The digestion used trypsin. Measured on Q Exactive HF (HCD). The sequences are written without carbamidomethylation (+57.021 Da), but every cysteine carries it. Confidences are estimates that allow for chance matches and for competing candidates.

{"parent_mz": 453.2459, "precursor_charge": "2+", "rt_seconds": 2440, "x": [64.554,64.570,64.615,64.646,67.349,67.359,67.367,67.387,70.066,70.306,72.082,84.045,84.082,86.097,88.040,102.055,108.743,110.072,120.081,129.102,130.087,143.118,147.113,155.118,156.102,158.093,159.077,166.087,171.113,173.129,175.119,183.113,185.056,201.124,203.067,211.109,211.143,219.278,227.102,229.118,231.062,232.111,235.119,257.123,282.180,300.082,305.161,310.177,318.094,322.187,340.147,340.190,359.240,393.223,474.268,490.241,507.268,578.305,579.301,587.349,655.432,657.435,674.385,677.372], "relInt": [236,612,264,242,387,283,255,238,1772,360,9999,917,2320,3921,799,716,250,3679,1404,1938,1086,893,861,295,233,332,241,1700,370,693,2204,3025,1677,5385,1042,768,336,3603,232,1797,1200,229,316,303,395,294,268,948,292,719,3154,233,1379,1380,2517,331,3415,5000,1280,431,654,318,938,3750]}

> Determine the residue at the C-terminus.
R = arginine.

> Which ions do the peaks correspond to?
y1 (175.119) | y2 (322.187) | y3 (393.223) | y4 (507.268) | y5 (578.305) | y6 (677.372) | b2 (229.118) | y1-NH3 (158.093) | y2-NH3 (305.161) | y4-NH3 (490.241) | b2-H2O (211.109) | b3-H2O (310.177) | a1 (102.055) | a2 (201.124) | int(VA-CO) (143.118) | int(VA) (171.113) | int(ANA) (257.123) | imm V (72.082) | imm E-H2O (84.045) | imm F (120.081)

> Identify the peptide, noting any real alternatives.
EVVANAFR
Estimated confidence: almost certain, 99%
Other candidates: none in contention

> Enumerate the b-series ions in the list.
b2.

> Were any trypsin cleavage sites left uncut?
None present.

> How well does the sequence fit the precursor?
We calculate m/z 453.2456, so the error is +0.6 ppm.

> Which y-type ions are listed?
y1, y2, y3, y4, y5 and y6.